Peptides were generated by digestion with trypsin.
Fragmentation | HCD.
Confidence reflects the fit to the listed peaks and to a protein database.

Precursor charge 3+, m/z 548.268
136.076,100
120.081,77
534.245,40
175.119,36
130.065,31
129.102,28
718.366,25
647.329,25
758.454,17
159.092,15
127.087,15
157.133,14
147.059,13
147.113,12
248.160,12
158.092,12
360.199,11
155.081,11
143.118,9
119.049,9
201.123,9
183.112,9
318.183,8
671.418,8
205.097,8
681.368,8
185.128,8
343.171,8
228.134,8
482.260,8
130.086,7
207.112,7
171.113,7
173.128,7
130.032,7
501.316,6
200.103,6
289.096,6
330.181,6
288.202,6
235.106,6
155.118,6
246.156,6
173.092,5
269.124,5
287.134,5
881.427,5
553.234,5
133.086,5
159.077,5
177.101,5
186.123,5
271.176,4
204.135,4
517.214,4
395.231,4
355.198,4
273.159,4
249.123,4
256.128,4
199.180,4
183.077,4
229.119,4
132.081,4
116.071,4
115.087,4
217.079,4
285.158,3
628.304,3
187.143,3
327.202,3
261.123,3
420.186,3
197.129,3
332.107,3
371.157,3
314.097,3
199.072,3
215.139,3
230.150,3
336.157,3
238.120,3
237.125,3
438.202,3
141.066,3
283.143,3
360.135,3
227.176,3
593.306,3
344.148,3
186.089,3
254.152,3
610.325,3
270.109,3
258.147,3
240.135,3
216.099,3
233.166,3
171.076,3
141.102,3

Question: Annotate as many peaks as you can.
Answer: 175.119 y1 | 246.156 y2 | 360.199 y3 | 534.245 y4 | 647.329 y5 | 718.366 y6 | 881.427 y7 | 205.097 b2 | 318.183 b3 | 158.092 y1-NH3 | 343.171 y3-NH3 | 517.214 y4-NH3 | 177.101 a2 | 143.118 int. GI-CO | 157.133 int. AL-CO | 171.113 int. GI | 185.128 int. AL | 186.089 int. NA | 199.180 int. IL-CO | 201.123 int. LD-CO | 207.112 int. YA-CO | 227.176 int. IL | 229.119 int. LD | 235.106 int. YA | 289.096 int. C[+71.0371]N | 314.097 int. DDT-H2O | 332.107 int. DDT | 336.157 int. TYA | 344.148 int. LDD | 360.135 int. C[+71.0371]NA | 120.081 imm F | 136.076 imm Y

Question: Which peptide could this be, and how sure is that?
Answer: FGILDDTYALC[+71.0371]NAR
Conf.: probable